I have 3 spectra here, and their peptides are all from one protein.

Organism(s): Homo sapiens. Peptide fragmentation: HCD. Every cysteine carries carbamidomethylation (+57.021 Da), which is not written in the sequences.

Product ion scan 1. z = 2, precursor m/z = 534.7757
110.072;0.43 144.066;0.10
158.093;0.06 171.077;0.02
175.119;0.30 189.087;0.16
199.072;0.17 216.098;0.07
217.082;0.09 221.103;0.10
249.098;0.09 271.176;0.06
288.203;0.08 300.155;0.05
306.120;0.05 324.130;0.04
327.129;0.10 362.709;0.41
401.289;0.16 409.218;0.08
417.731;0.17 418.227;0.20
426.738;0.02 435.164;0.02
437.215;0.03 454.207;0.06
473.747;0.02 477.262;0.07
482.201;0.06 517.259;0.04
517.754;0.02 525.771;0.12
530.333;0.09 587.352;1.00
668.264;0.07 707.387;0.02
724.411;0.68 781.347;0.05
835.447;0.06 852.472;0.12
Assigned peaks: 110.072: imm. H | 158.093: y1-NH3 | 175.119: y1 | 189.087: a2 | 199.072: b2-H2O | 217.082: b2 | 271.176: y2-NH3 | 288.203: y2 | 300.155: internal-GEI | 306.120: internal-HGE-H2O | 324.130: internal-HGE | 327.129: b3-H2O | 362.709: y6++ | 401.289: y3 | 417.731: y7-H2O++ | 418.227: y7-NH3++ | 426.738: y7++ | 437.215: internal-HGEI | 454.207: a4 | 477.262: y8++ | 482.201: b4 | 525.771: precursor-H2O++ | 530.333: y4 | 587.352: y5 | 668.264: b6 | 707.387: y6-NH3 | 724.411: y6 | 781.347: b7 | 835.447: y7-NH3 | 852.472: y7
Possible sequences: {"DTQHGEILR": "near certain"}

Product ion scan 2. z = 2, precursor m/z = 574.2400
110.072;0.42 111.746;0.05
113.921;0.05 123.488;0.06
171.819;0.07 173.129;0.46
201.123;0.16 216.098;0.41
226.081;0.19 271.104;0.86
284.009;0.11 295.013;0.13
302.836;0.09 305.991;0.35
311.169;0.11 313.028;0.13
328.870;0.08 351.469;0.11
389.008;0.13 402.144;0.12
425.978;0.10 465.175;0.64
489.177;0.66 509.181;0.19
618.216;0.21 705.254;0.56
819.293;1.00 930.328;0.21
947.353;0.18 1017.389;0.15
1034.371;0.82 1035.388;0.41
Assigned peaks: 110.072: imm. H | 173.129: a2 | 201.123: b2 | 216.098: internal-SQ | 271.104: y2 | 311.169: b3-H2O | 402.144: y3 | 465.175: y8-H2O++ | 489.177: y4 | 509.181: y9-NH3++ | 618.216: y5 | 705.254: y6 | 819.293: y7 | 930.328: y8-NH3 | 947.353: y8
Possible sequences: {"ISQNSESMHD": "near certain"}

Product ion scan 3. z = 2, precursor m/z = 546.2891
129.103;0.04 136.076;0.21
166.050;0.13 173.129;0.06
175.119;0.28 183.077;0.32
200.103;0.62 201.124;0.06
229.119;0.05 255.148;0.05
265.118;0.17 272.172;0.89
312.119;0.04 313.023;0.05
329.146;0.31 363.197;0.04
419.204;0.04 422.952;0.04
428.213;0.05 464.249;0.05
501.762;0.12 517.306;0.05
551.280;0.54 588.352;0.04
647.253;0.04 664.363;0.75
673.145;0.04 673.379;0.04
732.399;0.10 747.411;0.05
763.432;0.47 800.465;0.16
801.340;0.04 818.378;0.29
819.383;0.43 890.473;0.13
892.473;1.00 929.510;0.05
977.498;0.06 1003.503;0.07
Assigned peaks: 173.129: internal-LS-CO | 175.119: y1 | 183.077: b2-NH3 | 200.103: b2 | 201.124: internal-LS | 229.119: internal-EV | 312.119: b3-NH3 | 329.146: b3 | 363.197: y3 | 428.213: b4 | 464.249: y4 | 501.762: y9-H2O++ | 551.280: y5 | 664.363: y6 | 763.432: y7 | 892.473: y8 | 1003.503: y9-NH3
Possible sequences: {"AQEVLSTTSR": "near certain"}

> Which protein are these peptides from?
Scavenger receptor class A member 3 (SCARA3, Q6AZY7).

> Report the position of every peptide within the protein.
AQEVLSTTSR (156-165), ISQNSESMHD (290-299), DTQHGEILR (442-450).

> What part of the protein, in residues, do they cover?
Coverage 5% (29/606 residues).